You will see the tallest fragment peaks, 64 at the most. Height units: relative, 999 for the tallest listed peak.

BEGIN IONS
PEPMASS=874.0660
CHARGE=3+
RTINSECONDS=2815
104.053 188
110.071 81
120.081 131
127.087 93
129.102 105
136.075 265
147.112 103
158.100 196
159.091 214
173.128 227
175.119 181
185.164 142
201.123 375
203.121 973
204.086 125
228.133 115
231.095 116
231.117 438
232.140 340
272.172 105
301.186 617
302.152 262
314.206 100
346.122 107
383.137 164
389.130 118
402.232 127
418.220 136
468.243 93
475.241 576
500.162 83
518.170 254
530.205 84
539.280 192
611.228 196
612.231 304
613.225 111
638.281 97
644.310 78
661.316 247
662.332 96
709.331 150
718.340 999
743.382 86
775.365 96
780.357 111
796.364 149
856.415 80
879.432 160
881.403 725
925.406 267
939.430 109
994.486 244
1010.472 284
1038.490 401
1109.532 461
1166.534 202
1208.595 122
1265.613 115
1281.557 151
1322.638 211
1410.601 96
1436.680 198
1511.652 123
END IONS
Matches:
1. MVAAGAEHTAAVTEDGDLYGWGWGR (99%)
Modifications: none
Precursor error: -1.9 ppm
Intensity explained: 57%
Backbone bonds with an ion: 16 of 24
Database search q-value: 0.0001
Residues whose order the peaks leave open: M1-V2, A4-A10, G16-D17
What each peak is: 104.053 is M immonium, 110.071 is H immonium, 136.075 is Y immonium, 159.091 is W immonium, 173.128 is int VT-CO, 175.119 is y1+, 201.123 is int VT, 203.121 is a2+, 231.095 is int TE, 231.117 is b2+, 232.140 is y2+, 302.152 is b3+, 346.122 is int TED, 418.220 is y3+, 475.241 is y4+, 661.316 is y5+, 718.340 is y6+, 881.403 is y7+, 939.430 is b10+, 994.486 is y8+, 1010.472 is b11+, 1109.532 is b12+, 1166.534 is y10+, 1281.557 is y11+, 1410.601 is y12+

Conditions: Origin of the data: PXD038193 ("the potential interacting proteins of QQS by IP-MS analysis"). The sample was sourced from Arabidopsis thaliana. Sample details: material: anthers; time: flower stage 12-15; genotype: QQS overexpression (35S:QQS-Flag); extract: anti-FLAG immunoprecipitation. The peptides come from proteins digested with trypsin. MS/MS on LTQ, fragmentation by HCD.